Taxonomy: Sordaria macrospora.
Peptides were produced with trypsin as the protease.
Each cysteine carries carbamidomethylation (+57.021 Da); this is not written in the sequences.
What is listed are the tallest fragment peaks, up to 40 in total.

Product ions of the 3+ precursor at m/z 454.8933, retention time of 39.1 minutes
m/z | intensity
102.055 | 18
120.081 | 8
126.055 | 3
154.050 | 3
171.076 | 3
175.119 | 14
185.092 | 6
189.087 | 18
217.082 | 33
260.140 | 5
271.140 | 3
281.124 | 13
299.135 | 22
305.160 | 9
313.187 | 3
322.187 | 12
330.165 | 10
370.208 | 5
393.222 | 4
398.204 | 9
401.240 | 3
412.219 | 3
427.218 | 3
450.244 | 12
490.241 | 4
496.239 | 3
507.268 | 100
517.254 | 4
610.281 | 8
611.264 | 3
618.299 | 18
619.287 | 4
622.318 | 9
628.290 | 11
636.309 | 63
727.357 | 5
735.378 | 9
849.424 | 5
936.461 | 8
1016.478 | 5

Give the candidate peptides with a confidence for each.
{"SELPSNVEGGAFR": "near certain"}

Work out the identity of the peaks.
imm. E at 102.055, imm. F at 120.081, y_1 at 175.119, internal PS at 185.092, a_2 at 189.087, b_2 at 217.082, internal PSN-H2O at 281.124, internal PSN at 299.135, y_2-NH3 at 305.160, y_2 at 322.187, b_3 at 330.165, y_3 at 393.222, internal PSNV at 398.204, internal LPSN at 412.219, b_4 at 427.218, y_4 at 450.244, y_5-NH3 at 490.241, b_5-H2O at 496.239, y_5 at 507.268, y_10²⁺ at 517.254, b_6-H2O at 610.281, b_6-NH3 at 611.264, y_6-H2O at 618.299, y_6-NH3 at 619.287, b_6 at 628.290, y_6 at 636.309, b_7 at 727.357, y_7 at 735.378, y_8 at 849.424, y_9 at 936.461, y_10-NH3 at 1016.478